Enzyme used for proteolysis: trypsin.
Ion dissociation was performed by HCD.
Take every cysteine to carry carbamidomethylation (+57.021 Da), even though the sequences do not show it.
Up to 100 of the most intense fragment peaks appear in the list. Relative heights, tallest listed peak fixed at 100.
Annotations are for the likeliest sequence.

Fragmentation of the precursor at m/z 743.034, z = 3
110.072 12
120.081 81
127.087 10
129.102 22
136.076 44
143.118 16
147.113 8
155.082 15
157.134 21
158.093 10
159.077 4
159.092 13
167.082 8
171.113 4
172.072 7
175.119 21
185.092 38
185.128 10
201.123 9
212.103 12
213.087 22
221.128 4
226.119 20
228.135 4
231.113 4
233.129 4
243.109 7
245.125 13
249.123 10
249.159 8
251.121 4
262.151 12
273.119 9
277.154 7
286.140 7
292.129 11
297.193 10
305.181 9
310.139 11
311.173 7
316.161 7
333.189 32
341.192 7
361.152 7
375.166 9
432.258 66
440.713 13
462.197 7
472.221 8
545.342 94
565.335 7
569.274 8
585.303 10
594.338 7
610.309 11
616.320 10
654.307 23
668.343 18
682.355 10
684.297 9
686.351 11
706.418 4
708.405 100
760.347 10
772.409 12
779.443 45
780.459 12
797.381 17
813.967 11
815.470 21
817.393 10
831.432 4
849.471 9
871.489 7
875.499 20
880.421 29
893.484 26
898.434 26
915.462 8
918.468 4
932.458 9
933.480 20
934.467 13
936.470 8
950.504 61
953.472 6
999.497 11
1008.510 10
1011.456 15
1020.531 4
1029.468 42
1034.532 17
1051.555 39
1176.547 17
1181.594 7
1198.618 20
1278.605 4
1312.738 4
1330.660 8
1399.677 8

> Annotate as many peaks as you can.
175.119 [y1], 262.151 [y2], 333.189 [y3], 432.258 [y4], 545.342 [y5], 708.405 [y6], 779.443 [y7], 893.484 [y8], 950.504 [y9], 1051.555 [y10], 1198.618 [y11], 772.409 [y14 2+], 213.087 [b2], 310.139 [b3], 684.297 [b6], 797.381 [b7], 898.434 [b8], 1029.468 [b9], 1176.547 [b10], 158.093 [y1-NH3], 245.125 [y2-NH3], 316.161 [y3-NH3], 933.480 [y9-NH3], 1034.532 [y10-NH3], 1181.594 [y11-NH3], 999.497 [y18-NH3 2+], 292.129 [b3-H2O], 880.421 [b8-H2O], 1011.456 [b9-H2O], 185.092 [a2], 143.118 [int(VA-CO)], 159.077 [int(TG)], 171.113 [int(VA)], 172.072 [int(GN)], 221.128 [int(FT-CO)], 228.135 [int(NL)], 231.113 [int(FT-H2O)], 243.109 [int(GNA)], 249.123 [int(FT)], 249.159 [int(YI-CO)], 273.119 [int(TGN)], 277.154 [int(YI)], 375.166 [int(PYN)], 472.221 [int(PPYN)], 569.274 [int(PPPYN)], 585.303 [int(PPYNL)], 682.355 [int(PPPYNL)], 686.351 [int(PPYNLT)], 120.081 [imm(F)], 136.076 [imm(Y)]

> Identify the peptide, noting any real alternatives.
DPPPYNLTMFTGNAYIVASR - confident

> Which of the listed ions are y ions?
y1, y2, y3, y4, y5, y6, y7, y8, y9, y10, y11 and y14.

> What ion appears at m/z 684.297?
m/z 684.297 is labelled b6, which refers to the first 6 residues (DPPPYN), charge 1+.

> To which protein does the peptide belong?
Beta-1,3-galactosyl-O-glycosyl-glycoprotein beta-1,6-N-acetylglucosaminyltransferase 3 (GCNT3, O95395), residues 284 to 303.